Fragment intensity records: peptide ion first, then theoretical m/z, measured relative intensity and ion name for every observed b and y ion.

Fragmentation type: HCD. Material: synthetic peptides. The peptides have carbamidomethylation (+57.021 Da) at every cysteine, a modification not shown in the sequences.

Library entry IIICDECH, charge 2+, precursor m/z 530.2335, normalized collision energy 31
(156.077,0.210) y1
(227.175,0.430) b2
(316.107,0.280) y2
(360.607,0.020) y5++
(417.149,0.080) y6++
(445.150,0.120) y3
(560.177,0.250) y4
(720.208,0.690) y5
(833.292,1.000) y6
(946.376,0.150) y7

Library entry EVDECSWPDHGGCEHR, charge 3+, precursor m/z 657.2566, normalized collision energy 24
(229.118,0.170) b2
(312.178,0.060) y2
(426.680,0.110) y7++
(484.194,0.030) y8++
(532.720,0.980) y9++
(625.760,0.400) y10++
(669.276,0.550) y11++
(715.294,0.060) y6
(749.291,0.640) y12++
(813.812,0.240) y13++
(871.326,1.000) y14++
(1064.433,0.110) y9

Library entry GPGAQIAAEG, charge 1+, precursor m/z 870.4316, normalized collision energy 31
(155.081,0.110) b2
(212.103,0.170) b3
(283.140,0.480) b4
(347.156,0.060) y4
(411.199,1.000) b5
(460.240,0.070) y5
(524.283,0.960) b6
(588.299,0.120) y6
(595.320,0.750) b7
(666.357,0.540) b8
(795.400,0.450) b9

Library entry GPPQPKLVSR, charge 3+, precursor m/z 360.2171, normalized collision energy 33
(155.081,0.130) b2
(175.119,0.090) y1
(262.151,0.050) y2
(301.703,0.020) y5++
(350.229,0.080) y6++
(361.219,0.090) y3
(462.785,0.060) y8++
(474.303,0.160) y4
(602.398,0.090) y5
(699.451,1.000) y6
(827.510,0.020) y7

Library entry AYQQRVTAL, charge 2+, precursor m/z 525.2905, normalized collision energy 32
(132.102,0.240) y1
(203.139,0.250) y2
(235.108,0.180) b2
(304.187,0.040) y3
(324.167,0.050) b5++
(363.166,0.030) b3
(408.240,0.030) y7++
(424.225,0.050) b7++
(559.356,0.150) y5
(647.326,0.190) b5
(687.415,0.500) y6
(746.394,0.140) b6
(815.473,1.000) y7
(847.442,0.240) b7
(918.479,0.160) b8
(978.537,0.050) y8

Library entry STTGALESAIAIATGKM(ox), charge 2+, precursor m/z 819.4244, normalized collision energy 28
(166.053,0.130) y1
(189.087,0.070) b2
(294.148,0.080) y2
(347.156,0.070) b4
(351.170,0.340) y3
(418.193,0.260) b5
(452.217,0.480) y4
(523.254,1.000) y5
(531.277,0.160) b6
(610.831,0.020) y12++
(636.339,0.330) y6
(660.320,0.130) b7
(707.376,0.570) y7
(725.385,0.120) y15++
(747.352,0.060) b8
(818.389,0.110) b9
(820.460,0.380) y8
(891.497,0.230) y9
(931.473,0.100) b10
(978.529,0.580) y10
(1002.510,0.160) b11
(1107.571,0.590) y11
(1115.594,0.080) b12
(1186.631,0.040) b13
(1220.656,0.380) y12
(1287.679,0.020) b14
(1291.693,0.070) y13
(1348.714,0.110) y14
(1449.762,0.040) y15

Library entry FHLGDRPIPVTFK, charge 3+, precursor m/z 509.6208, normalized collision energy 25
(147.113,0.060) y1
(285.135,0.410) b2
(294.181,0.030) y2
(363.688,0.040) b6++
(395.229,0.020) y3
(398.219,0.100) b3
(468.756,0.030) b8++
(479.298,0.040) y8++
(565.322,0.270) y10++
(566.817,0.030) b10++
(570.267,0.010) b5
(591.350,0.040) y5
(617.341,0.060) b11++
(621.864,1.000) y11++
(690.393,0.050) y12++
(801.487,0.020) y7

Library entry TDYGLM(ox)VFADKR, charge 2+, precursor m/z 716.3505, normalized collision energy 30
(175.119,0.330) y1
(217.082,0.420) b2
(303.214,1.000) y2
(380.145,0.080) b3
(418.241,0.110) y3
(437.167,0.330) b4
(441.729,0.080) y7++
(489.278,0.240) y4
(526.781,0.300) y9++
(550.251,0.100) b5
(608.313,0.950) y10++
(636.346,0.630) y5
(665.827,0.190) y11++
(697.286,0.070) b6
(735.415,0.650) y6
(796.355,0.070) b7
(882.450,0.670) y7
(995.534,0.100) y8
(1052.556,0.370) y9

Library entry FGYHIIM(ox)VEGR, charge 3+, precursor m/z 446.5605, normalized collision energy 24
(175.119,0.040) y1
(205.097,0.110) b2
(230.629,0.040) y4++
(232.140,0.260) y2
(253.113,0.010) b4++
(304.147,0.060) y5++
(309.655,0.050) b5++
(360.689,0.080) y6++
(361.183,0.450) y3
(366.197,0.060) b6++
(439.715,0.240) b7++
(460.251,0.630) y4
(485.761,0.280) y8++
(505.219,0.170) b4
(567.292,0.220) y9++
(595.803,1.000) y10++
(607.287,0.350) y5
(618.303,0.250) b5
(720.371,0.210) y6
(731.388,0.160) b6
(833.455,0.170) y7
(878.423,0.100) b7
(970.514,0.010) y8
(977.491,0.010) b8

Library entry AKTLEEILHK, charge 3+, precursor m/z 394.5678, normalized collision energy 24
(142.589,0.010) y2++
(147.113,0.170) y1
(199.132,0.070) y3++
(200.139,0.310) b2
(255.674,0.260) y4++
(272.160,0.090) b5++
(284.172,0.480) y2
(301.187,0.070) b3
(320.195,0.100) y5++
(336.682,0.070) b6++
(384.716,0.090) y6++
(397.256,0.930) y3
(414.271,0.160) b4
(441.258,0.170) y7++
(491.782,1.000) y8++
(510.340,0.450) y4
(518.295,0.050) b9++
(543.314,0.210) b5
(555.830,0.330) y9++
(639.382,0.430) y5
(672.356,0.360) b6
(768.425,0.530) y6
(785.440,0.070) b7
(881.509,0.050) y7
(898.524,0.030) b8
(982.557,0.030) y8

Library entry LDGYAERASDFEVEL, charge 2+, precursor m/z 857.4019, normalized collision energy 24
(132.102,0.040) y1
(229.118,0.410) b2
(261.145,0.330) y2
(286.140,0.060) b3
(360.213,0.190) y3
(403.196,0.020) b7++
(449.203,0.030) b4
(489.255,0.050) y4
(520.240,0.030) b5
(539.744,0.040) b10++
(613.278,0.150) b11++
(636.324,0.030) y5
(649.283,0.040) b6
(677.799,1.000) b12++
(727.333,0.460) b13++
(743.346,0.010) y13++
(791.855,0.370) b14++
(805.384,0.070) b7
(876.421,0.070) b8
(963.453,0.100) b9
(1065.521,0.020) y9
(1078.480,0.170) b10
(1194.564,0.040) y10
(1225.548,0.230) b11
(1265.601,0.060) y11
(1354.591,0.660) b12
(1453.659,0.630) b13
(1485.686,0.020) y13
(1582.702,0.030) b14

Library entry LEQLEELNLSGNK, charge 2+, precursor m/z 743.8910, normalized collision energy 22
(147.113,0.060) y1
(243.134,0.420) b2
(261.156,0.060) y2
(318.177,0.310) y3
(371.193,0.840) b3
(405.209,0.470) y4
(484.277,0.330) b4
(502.256,0.010) y9++
(518.293,0.190) y5
(558.798,0.020) y10++
(613.319,0.300) b5
(622.828,1.000) y11++
(632.336,0.540) y6
(687.349,0.140) y12++
(742.362,0.220) b6
(745.420,0.430) y7
(855.446,0.190) b7
(874.463,0.630) y8
(969.489,0.090) b8
(1003.505,0.920) y9
(1082.573,0.180) b9
(1116.589,0.640) y10
(1169.605,0.080) b10
(1226.626,0.040) b11
(1244.648,0.310) y11
(1340.669,0.020) b12

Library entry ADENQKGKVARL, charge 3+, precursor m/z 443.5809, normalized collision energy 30
(187.071,0.320) b2
(288.203,0.020) y2
(316.114,0.030) b3
(322.216,0.050) y6++
(359.240,0.160) y3
(386.264,0.090) y7++
(450.293,0.070) y8++
(458.309,0.270) y4
(507.314,0.400) y9++
(558.215,0.010) b5
(571.836,0.690) y10++
(586.404,0.050) y5
(629.349,1.000) y11++
(643.425,0.340) y6
(771.520,0.100) y7
(899.578,0.020) y8

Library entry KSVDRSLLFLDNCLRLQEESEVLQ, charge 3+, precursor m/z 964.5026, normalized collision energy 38
(147.076,1.000) y1
(260.160,0.380) y2
(430.230,0.060) b4
(523.803,0.060) b9++
(586.331,0.070) b5
(637.859,0.060) b11++
(786.447,0.050) b7
(899.531,0.090) b8
(909.488,0.080) b15++
(1030.059,0.060) b17++
(1046.599,0.060) b9
(1094.581,0.120) b18++
(1159.102,0.140) b19++
(1267.139,0.220) b21++
(1274.710,0.200) b11
(1316.674,0.050) b22++